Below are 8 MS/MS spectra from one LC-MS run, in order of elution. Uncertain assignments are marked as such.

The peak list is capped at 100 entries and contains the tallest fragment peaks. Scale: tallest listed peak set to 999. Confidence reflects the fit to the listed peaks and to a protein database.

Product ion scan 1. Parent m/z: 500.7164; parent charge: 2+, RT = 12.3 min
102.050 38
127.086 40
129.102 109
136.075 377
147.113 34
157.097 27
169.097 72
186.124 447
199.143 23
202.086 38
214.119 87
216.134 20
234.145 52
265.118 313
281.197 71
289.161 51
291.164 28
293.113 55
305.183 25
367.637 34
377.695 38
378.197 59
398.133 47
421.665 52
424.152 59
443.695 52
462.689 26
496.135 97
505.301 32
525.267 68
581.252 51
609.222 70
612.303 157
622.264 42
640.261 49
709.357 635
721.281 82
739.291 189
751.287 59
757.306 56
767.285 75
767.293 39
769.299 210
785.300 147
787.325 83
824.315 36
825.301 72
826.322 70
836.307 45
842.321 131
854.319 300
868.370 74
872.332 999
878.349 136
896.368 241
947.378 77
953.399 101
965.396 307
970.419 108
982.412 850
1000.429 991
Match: NVEDLSASK plus a calcium ion in place of two protons (+37.947 Da), site not determined
How sure: probable
Fragment assignments: y1 +K = 147.11, y2 +S = 234.15, y3 +A = 305.18, y5 +LS = 505.30, y7 +E(ca)D = 787.33, y8^2 +V = 443.70, b2 +NV = 214.12, b4 +E(ca)D = 496.14, b5 +L = 609.22, b7 +SA = 767.29, b8 +S = 854.32, y1-18 = 129.10, y2-18 = 216.13, y7-18 = 769.30, y8-18 = 868.37, b8-18 = 836.31, a2 = 186.12, a7 = 739.29, a8 = 826.32, parent = 1000.43

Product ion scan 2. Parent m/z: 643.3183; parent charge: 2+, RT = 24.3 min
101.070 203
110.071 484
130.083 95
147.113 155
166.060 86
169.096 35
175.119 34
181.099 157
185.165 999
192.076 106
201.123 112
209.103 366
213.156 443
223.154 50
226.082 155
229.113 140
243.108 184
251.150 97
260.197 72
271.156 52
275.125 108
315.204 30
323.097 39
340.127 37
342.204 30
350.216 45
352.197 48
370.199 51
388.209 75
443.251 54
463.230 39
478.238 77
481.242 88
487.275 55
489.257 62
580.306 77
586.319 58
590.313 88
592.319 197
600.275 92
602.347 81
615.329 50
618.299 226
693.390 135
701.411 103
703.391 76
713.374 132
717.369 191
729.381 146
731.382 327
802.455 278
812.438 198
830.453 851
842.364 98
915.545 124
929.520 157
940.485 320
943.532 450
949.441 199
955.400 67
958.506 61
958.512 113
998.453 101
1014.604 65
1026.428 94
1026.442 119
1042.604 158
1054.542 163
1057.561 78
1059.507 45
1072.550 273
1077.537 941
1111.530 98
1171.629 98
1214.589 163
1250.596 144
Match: AHHEDMVLALK with a sodium ion in place of a proton (+21.982 Da); the site is not settled
How sure: probable
Fragment assignments: y1 +K = 147.11, y2 +L = 260.20, y8 = 940.49, y9 +H = 1077.54, y10 +H = 1214.59, b2 +AH = 209.10, b8 = 955.40, b9 +A = 1026.44, a9 = 998.45, immonium H = 110.07

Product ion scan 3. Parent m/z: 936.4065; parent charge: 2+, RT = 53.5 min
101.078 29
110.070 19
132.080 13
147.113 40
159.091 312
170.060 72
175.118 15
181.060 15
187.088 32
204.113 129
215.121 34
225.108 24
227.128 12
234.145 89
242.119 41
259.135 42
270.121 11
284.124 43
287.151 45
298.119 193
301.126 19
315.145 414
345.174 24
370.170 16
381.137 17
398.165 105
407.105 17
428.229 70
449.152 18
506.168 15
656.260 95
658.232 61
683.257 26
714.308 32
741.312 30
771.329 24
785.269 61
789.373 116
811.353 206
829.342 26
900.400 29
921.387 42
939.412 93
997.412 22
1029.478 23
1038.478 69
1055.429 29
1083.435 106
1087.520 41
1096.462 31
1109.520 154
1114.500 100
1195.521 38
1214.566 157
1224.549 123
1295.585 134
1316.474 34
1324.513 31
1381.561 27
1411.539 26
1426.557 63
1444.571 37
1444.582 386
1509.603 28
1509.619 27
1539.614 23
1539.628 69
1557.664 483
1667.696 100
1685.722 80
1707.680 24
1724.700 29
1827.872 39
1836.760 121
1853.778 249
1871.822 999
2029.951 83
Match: no confident match

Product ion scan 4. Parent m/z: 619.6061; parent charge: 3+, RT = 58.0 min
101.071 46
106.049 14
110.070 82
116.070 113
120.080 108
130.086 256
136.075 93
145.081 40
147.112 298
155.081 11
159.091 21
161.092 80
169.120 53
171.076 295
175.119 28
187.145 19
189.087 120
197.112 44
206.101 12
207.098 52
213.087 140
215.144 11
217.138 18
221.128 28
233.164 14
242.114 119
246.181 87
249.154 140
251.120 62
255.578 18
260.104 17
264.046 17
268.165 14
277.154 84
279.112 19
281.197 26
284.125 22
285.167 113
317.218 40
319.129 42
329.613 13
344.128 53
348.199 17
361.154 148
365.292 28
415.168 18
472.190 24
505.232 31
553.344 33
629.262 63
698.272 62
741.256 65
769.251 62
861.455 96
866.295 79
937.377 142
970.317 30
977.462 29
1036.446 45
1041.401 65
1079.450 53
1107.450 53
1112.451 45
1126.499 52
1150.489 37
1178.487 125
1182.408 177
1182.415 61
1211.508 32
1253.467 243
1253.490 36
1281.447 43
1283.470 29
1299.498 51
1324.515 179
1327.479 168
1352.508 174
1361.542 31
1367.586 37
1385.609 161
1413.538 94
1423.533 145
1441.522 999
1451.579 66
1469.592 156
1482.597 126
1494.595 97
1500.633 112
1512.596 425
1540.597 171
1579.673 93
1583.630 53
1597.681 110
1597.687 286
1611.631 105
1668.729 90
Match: STAPDMQPVAAAC(mmts)NVAVK with a calcium ion in place of two protons (+37.947 Da); the site is not settled
How sure: probable
Fragment assignments: y1 +K = 147.11, y2 +V = 246.18, y3 +A = 317.22, y14 = 1500.63, y15 +P = 1597.69, y16 +A = 1668.73, b2 +ST = 189.09, b7 = 769.25, b8 +P = 866.30, b11 +VAA = 1107.45, b12 +A = 1178.49, b13 +C(mmts) = 1327.48, b14 +N = 1441.52, b15 +V = 1540.60, b16 +A = 1611.63, y1-17 = 130.09, y15-18 = 1579.67, b2-18 = 171.08, b3-18 = 242.11, a2 = 161.09, a7 = 741.26, a11 = 1079.45, a12 = 1150.49, a15 = 1512.60, a16 = 1583.63, MQ internal = 260.10, C(mmts)N internal = 264.05, PVA internal = 268.17, immonium Q = 101.07

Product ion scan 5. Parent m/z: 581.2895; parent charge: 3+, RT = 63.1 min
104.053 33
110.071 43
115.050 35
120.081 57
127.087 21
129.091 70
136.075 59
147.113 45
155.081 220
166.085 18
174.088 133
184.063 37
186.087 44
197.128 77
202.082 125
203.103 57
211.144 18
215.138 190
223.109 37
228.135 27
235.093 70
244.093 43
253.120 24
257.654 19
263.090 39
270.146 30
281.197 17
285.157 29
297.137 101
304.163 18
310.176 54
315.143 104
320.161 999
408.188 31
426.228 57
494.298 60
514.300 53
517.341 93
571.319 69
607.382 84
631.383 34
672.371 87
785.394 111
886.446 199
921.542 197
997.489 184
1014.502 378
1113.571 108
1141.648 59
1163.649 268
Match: NSIENAVQT(-h2o)MTGPLER
How sure: uncertain
Could also be: NSIENAVQTMT(-h2o)GPLER (outside chance)
Localization is not certain.
Fragment assignments for the first candidate: y2 +ER = 304.16, y4 +PL = 514.30, y4^2 = 257.65, y5 +G = 571.32, y6 +T = 672.37, y8 +T(-h2o)M = 886.45, y9 +Q = 1014.50, y10 +V = 1113.57, b2 +NS = 202.08, y7-18 = 785.39, y9-17 = 997.49, a2 = 174.09, NAV internal = 285.16, immonium M = 104.05

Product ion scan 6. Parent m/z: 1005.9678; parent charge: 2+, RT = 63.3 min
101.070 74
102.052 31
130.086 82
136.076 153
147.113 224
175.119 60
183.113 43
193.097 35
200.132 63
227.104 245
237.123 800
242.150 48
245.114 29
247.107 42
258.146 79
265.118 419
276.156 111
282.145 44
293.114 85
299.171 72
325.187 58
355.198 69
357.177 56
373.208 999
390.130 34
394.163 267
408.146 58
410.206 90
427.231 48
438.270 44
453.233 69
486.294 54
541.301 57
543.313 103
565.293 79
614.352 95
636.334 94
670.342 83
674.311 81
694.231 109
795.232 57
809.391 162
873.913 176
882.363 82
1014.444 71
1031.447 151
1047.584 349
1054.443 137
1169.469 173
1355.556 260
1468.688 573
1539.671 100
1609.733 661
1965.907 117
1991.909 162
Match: TYEYDYEGQLLAGLPEK with a sodium ion in place of a proton (+21.982 Da); the site is not settled
How sure: probable
Fragment assignments: y1 +K = 147.11, y2 +E = 276.16, y3 +P = 373.21, y4 +L = 486.29, y5 +G = 543.31, y6 +A = 614.35, y14^2 = 809.39, y15^2 +E = 873.91, b2 +TY = 265.12, b3 +E = 394.16, b5 +YD(na) = 694.23, y1-17 = 130.09, y2-18 = 258.15, y3-18 = 355.20, b2-18 = 247.11, a2 = 237.12, PE internal = 227.10, QL internal = 242.15, YE internal = 293.11, GQL internal = 299.17, immonium Q = 101.07, immonium Y = 136.08

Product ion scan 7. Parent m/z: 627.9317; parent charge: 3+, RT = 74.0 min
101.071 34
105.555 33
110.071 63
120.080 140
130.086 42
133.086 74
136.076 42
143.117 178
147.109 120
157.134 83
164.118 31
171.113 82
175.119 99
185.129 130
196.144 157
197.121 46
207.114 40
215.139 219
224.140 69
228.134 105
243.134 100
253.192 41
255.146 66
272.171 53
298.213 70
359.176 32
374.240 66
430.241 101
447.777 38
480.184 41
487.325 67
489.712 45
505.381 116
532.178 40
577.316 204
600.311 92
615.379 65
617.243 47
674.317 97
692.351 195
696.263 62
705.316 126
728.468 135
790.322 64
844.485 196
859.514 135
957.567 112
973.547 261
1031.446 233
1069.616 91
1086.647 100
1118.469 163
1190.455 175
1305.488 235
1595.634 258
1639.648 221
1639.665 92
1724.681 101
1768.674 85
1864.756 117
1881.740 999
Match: LEFTMGIMNDDFSAPR with a calcium ion in place of two protons (+37.947 Da) (unlocalised)
How sure: probable
Fragment assignments: y1 +R = 175.12, y2 +P = 272.17, y4 +SA = 430.24, y5 +F = 577.32, y8^2 +ND(ca)D = 480.18, y12^2 = 696.26, y14 +FT = 1639.65, y15 +E = 1768.67, b2 +LE = 243.13, b10 = 1190.46, b11 +D = 1305.49, y2-17 = 255.15, y4-17^2 = 207.11, y6-18 = 674.32, a2 = 215.14, IMN internal = 359.18, immonium F = 120.08

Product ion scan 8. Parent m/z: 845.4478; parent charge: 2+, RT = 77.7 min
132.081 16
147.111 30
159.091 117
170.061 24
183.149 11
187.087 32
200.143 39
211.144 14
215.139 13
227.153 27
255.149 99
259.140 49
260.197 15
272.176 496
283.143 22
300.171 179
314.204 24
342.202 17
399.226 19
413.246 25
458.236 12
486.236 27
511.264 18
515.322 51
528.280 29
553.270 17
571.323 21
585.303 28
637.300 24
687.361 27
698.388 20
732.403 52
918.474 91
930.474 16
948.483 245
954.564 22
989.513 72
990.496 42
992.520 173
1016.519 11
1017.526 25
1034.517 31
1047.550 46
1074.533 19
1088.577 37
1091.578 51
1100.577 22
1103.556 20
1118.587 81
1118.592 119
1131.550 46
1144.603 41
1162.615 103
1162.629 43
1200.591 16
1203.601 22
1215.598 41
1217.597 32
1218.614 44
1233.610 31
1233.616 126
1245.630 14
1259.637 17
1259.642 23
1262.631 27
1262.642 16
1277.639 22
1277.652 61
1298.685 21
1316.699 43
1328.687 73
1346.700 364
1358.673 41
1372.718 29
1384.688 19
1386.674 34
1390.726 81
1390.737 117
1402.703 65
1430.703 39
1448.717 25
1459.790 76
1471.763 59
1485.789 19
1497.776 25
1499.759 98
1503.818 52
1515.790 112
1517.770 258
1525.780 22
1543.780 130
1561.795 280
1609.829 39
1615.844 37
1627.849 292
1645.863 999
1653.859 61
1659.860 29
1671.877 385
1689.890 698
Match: not identified

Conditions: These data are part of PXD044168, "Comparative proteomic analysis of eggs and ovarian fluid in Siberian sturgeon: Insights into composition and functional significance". The sample analysed here came from Acipenser baerii. Digestion: trypsin. Spectra from Orbitrap Exploris 480.